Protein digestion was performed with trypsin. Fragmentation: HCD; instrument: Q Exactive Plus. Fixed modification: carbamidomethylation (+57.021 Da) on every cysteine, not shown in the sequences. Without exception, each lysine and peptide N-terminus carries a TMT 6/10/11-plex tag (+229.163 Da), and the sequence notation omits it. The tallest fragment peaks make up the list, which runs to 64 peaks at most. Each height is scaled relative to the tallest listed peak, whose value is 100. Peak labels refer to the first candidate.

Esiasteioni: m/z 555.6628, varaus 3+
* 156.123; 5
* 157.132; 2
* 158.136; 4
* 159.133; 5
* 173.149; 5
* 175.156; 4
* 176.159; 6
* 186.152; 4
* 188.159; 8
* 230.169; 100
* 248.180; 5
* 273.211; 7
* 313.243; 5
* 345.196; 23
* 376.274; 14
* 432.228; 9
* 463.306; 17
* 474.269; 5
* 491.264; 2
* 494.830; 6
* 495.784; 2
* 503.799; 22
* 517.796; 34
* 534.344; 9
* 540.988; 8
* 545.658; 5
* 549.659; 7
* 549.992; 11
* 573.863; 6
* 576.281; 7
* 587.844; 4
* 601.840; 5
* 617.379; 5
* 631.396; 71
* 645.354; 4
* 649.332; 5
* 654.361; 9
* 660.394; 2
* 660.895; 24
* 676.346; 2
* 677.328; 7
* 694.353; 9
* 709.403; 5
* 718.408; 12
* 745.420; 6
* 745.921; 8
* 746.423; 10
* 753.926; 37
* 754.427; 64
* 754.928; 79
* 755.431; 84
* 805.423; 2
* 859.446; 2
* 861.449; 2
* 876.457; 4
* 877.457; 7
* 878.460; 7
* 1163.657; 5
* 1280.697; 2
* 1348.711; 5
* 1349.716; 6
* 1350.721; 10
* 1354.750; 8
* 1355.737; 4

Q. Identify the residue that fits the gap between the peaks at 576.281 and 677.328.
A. Gap: 101.047 | Match: threonine (T) | Residue mass: 101.048

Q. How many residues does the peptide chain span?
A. 10 amino acid residues.

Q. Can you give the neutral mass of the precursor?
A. Subtract 1.00728 from the m/z and multiply the result by 3: 1663.967 Da.

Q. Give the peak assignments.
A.
mz,ion
230.169,cleaved tag
631.396,y4
517.796,b6²⁺
660.895,y9²⁺
345.196,b1
463.306,y2
376.274,y1
549.992,precursor-NH3³⁺
534.344,y3
432.228,b2
576.281,b4
677.328,b5
549.659,precursor-H2O³⁺
494.830,y5²⁺
573.863,y7²⁺
601.840,b8²⁺
649.332,a5
617.379,y8²⁺
645.354,b9²⁺
491.264,a3

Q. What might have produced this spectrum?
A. DSSGTKPASK
Estimated probability: 99%
Not ruled out: none close

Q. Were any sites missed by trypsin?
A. None were missed.

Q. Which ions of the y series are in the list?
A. y1, y2, y3, y4, y5, y7, y8 and y9.